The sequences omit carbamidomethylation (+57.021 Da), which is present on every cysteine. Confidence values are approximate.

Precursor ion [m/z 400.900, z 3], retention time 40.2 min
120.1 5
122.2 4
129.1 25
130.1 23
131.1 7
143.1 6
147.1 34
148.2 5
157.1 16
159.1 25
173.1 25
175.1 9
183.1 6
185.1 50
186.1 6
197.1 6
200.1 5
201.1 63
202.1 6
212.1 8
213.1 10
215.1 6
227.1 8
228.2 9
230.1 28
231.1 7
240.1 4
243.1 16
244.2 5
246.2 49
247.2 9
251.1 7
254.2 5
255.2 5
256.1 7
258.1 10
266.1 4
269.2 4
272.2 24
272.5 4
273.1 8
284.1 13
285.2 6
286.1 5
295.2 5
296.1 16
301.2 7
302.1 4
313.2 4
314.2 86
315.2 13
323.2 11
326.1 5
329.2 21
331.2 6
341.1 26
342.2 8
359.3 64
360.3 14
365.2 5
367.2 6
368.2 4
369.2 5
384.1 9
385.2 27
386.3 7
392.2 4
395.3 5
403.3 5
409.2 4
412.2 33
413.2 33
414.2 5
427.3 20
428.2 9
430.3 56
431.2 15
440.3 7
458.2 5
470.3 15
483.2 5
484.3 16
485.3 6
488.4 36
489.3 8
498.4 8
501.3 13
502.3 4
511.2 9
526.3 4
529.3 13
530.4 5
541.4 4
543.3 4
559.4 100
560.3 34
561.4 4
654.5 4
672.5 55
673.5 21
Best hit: TGAEAVLAELVK
Conf.: very strong
Chemical formula: C53H93N13O18 | Theoretical neutral mass: 1199.6762 Da | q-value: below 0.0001 | Source protein: Phosphonate ABC transporter, periplasmic phosphonate-binding protein (Nmar_0875, A9A1D6) | Protein positions: 150-161 | Protein's organism: Nitrosopumilus maritimus
Peaks accounted for: 147.1 y1; 159.1 b2; 212.1 b3-H2O; 228.2 y2-H2O; 230.1 b3; 246.2 y2; 341.1 b4-H2O; 359.3 y3; 360.3 y3 isotope; 412.2 b5-H2O; 430.3 b5; 431.2 b5 isotope; 470.3 y4-H2O; 488.4 y4; 489.3 y4 isotope; 529.3 b6; 530.4 b6 isotope; 559.4 y5; 560.3 y5 isotope; 672.5 y6; 673.5 y6 isotope

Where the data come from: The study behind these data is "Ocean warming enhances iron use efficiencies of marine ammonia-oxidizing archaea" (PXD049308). This sample is of Nitrosopumilus maritimus SCM1 origin. Sample conditions: strain: SCM1; material: whole cells; medium: trace metal clean medium with 1 mM ammonia. The digestion used trypsin. The mass spectrometer was Orbitrap Fusion. Fragment masses are of low resolution, good to about 0.5 m/z.